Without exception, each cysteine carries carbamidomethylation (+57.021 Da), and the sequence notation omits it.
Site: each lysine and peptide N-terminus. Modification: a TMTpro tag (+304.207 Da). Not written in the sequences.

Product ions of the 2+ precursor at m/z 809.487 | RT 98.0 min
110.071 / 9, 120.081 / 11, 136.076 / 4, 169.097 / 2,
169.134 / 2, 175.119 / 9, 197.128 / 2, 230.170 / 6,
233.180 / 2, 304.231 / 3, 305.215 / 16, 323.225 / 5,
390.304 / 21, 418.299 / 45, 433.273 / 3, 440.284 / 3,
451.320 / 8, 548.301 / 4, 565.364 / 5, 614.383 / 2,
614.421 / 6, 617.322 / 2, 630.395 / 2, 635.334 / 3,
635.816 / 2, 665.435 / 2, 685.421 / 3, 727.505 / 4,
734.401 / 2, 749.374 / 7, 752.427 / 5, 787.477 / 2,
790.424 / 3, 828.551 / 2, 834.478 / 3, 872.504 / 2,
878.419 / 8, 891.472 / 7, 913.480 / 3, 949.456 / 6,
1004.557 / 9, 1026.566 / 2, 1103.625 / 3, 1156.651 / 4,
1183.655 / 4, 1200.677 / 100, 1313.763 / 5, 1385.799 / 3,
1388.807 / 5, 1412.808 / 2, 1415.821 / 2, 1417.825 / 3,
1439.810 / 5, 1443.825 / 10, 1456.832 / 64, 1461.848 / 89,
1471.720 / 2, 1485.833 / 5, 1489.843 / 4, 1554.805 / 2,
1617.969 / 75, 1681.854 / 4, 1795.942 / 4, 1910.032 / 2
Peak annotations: y1 at 175.12 | y5 at 630.40 | y6 at 790.42 | y7 at 891.47 | y8 at 1004.56 | y9 at 1103.63 | y10 at 1200.68 | b1 at 418.30 | b3 at 614.42 | b4 at 727.51 | b5 at 828.55 | y10-NH3 at 1183.66 | a1 at 390.30 | precursor at 1617.97 | whole tag at 305.22
Leading candidate: LPVLTCTLQLR 0.99
Modified residues: only the fixed ones; Chemical formula: C66[13C]7H129N17[15N]2O19S; Monoisotopic mass: 1616.9608 Da; Bonds covered: 7 of 10; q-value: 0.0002; Precursor neutral mass: 1616.959 Da

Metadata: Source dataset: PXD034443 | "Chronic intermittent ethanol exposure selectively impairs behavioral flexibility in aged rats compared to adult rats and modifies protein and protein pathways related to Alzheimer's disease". The sample is from Rattus norvegicus. Experimental condition: material: hippocampus; time: young adult (8 weeks old at start); tmt mix: ethanol gavage and water gavage rats; fraction: 1. Cleaved with trypsin. Acquisition instrument: Q Exactive HF.